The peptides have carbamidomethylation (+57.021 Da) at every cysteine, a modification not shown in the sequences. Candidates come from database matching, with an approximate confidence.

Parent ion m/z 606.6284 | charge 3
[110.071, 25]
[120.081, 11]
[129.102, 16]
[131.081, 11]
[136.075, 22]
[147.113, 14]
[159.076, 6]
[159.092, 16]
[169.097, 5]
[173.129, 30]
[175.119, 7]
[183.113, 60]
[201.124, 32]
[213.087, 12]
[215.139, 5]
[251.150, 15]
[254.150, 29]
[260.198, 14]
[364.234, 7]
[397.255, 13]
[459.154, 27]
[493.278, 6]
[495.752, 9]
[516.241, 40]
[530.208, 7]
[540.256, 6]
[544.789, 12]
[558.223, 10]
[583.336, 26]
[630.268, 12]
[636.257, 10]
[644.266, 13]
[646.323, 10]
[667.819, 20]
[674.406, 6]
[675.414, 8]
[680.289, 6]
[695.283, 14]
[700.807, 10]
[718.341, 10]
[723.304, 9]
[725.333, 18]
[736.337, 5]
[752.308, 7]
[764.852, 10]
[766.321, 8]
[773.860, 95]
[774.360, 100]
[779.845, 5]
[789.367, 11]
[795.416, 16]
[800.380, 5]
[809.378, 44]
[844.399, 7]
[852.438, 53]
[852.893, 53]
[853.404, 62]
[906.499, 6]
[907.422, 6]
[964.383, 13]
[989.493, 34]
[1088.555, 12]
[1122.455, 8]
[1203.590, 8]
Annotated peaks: {"147.113": "y1 +K", "260.198": "y2 +L", "397.255": "y3 +H", "583.336": "y4 +W", "795.416": "y6 +PD", "852.438": "y7 +G", "989.493": "y8 +H", "1088.555": "y9 +V", "544.789": "y9++", "1203.590": "y10 +D", "667.819": "y11++ +M", "725.333": "y12++ +D", "773.860": "y13++ +P", "516.241": "y13+++", "809.378": "y14++ +A", "852.893": "y15++ +S", "201.124": "b2 +IS", "779.845": "b14++", "129.102": "y1-H2O", "764.852": "y13-H2O++", "800.380": "y14-H2O++", "183.113": "b2-H2O", "254.150": "b3-H2O", "173.129": "a2", "131.081": "int SA-CO", "159.076": "int SA", "169.097": "int AP", "213.087": "int PD", "251.150": "int HL", "459.154": "int PDMD", "558.223": "int PDMDV", "695.283": "int PDMDVH", "110.071": "immonium H", "159.092": "immonium W", "774.360": "y13++ M+1"}
Proposed peptide: ISAPDMDVHGPDWHLK
Chance of being right: 99%
Also possible: none
PTMs: none
Elemental formula: C81H120N22O24S
Error: +3.7 ppm
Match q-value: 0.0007
Protein match: AHNAK nucleoprotein (Ahnak, E9Q616)
Residues: 4078-4093
Protein's organism: Mus musculus

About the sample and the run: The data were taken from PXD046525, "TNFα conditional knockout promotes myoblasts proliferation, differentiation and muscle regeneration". The sample derives from Mus musculus. Peptides were produced with trypsin as the protease. Instrument: Orbitrap Exploris 480; fragmentation: HCD.